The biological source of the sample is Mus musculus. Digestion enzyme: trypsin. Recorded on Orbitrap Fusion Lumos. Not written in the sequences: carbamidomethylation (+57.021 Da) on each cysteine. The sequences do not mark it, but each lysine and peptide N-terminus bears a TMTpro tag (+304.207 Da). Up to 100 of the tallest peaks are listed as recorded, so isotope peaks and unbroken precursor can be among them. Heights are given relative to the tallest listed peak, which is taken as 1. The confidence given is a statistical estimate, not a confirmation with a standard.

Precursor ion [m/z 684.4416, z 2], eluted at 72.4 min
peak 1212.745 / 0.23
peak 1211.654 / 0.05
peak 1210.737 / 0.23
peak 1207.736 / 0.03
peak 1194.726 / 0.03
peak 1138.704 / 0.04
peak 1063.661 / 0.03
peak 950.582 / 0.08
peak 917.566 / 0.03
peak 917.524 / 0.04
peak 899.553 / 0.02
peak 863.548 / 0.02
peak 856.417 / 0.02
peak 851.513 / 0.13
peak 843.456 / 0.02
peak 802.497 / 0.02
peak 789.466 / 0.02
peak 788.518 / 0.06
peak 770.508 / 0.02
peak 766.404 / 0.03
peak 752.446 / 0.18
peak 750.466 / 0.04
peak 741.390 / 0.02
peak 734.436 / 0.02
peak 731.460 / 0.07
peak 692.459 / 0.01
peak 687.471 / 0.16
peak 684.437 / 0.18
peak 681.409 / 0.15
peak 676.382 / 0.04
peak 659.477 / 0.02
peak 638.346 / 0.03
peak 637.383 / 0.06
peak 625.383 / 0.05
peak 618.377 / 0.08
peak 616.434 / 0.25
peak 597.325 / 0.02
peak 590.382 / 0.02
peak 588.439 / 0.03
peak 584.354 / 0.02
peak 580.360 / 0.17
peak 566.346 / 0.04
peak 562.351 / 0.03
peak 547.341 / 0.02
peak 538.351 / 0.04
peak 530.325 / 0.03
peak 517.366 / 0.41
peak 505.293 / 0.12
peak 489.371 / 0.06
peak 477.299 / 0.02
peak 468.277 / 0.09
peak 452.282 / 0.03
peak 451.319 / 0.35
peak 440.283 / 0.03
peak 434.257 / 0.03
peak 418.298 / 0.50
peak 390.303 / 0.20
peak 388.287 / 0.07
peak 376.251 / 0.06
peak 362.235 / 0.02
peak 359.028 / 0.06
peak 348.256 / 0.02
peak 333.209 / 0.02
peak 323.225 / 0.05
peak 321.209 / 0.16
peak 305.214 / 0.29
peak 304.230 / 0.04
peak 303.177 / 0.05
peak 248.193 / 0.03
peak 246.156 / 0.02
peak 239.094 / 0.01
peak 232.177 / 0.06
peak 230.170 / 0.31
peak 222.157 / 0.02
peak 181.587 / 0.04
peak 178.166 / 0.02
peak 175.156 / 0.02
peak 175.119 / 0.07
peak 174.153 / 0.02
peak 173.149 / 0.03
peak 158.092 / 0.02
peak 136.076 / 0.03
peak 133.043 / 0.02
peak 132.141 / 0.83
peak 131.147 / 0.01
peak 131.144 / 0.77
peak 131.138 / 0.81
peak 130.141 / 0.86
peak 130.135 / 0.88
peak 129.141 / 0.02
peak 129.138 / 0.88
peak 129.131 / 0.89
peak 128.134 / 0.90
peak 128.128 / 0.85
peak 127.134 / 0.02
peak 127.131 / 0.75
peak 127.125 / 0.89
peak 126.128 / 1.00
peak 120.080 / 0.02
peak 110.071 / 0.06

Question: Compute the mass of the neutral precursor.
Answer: The neutral mass is 1366.869 Da, from (m/z − 1.00728) × 2.

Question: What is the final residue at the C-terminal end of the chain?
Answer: K (lysine).

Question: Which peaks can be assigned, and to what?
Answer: y1 = 451.319, y2 = 580.360, y3 = 681.409, y4 = 752.446, y5 = 851.513, y6 = 950.582, b1 = 418.298, b2 = 517.366, b3 = 616.434, b4 = 687.471, b5 = 788.518, b6 = 917.566, y2-H2O = 562.351, y4-H2O = 734.436, b5-H2O = 770.508, b6-H2O = 899.553, a1 = 390.303, a2 = 489.371, a3 = 588.439, a4 = 659.477, parent(2+) = 684.437, cleaved tag = 305.214, tag reporter = 126.128, tag reporter = 127.125, tag reporter = 127.131, tag reporter = 127.134, tag reporter = 128.128, tag reporter = 128.134, tag reporter = 129.131, tag reporter = 129.138, tag reporter = 129.141, tag reporter = 130.135, tag reporter = 130.141, tag reporter = 131.138, tag reporter = 131.144, tag reporter = 131.147, tag reporter = 132.141

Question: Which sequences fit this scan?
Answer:
* LVVATEK: 99%
Likely interfering peptide: AEIIADK [z=2] - b2 = 505.293, y2 = 566.346, b3 = 618.377, y3 = 637.383, b4 = 731.460, y4 = 750.466, b5 = 802.497, y5 = 863.548, b6 = 917.524